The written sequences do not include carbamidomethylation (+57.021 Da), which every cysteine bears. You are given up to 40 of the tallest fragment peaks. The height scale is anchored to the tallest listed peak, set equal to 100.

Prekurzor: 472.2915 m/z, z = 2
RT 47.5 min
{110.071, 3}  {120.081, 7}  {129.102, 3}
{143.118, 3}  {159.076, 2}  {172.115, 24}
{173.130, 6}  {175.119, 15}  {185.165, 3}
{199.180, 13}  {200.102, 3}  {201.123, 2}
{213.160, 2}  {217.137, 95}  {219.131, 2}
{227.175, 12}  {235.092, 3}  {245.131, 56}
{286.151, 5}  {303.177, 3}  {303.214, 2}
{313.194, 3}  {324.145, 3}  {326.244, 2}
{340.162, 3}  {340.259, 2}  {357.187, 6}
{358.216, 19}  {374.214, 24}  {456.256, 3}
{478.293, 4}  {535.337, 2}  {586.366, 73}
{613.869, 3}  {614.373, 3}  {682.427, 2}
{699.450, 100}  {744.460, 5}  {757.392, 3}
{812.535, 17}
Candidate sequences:
#1 MLLLVAQR | very high, 99%
PTMs: none; Calculated monoisotopic mass: 942.5685 Da; Explained intensity: 84%; Backbone bonds with an ion: 6 of 7; Protein match: Protein phosphatase Slingshot homolog 3 (SSH3, Q8TE77); Measured neutral mass: 942.568 Da; Residues whose order the peaks leave open: L4-V5
Marked peaks:
175.12  y1
185.17  int LV-CO
199.18  int LL-CO
200.10  int AQ
213.16  int LV
217.14  a2
227.18  int LL
245.13  b2
286.15  y2-NH3
303.18  y2
326.24  int LLV
340.26  int LLL
357.19  y3-NH3
358.22  b3
374.21  y3
456.26  y4-NH3
586.37  y5
682.43  y6-NH3
699.45  y6
812.54  y7

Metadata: Source species: Homo sapiens. Fragmentation was done with HCD.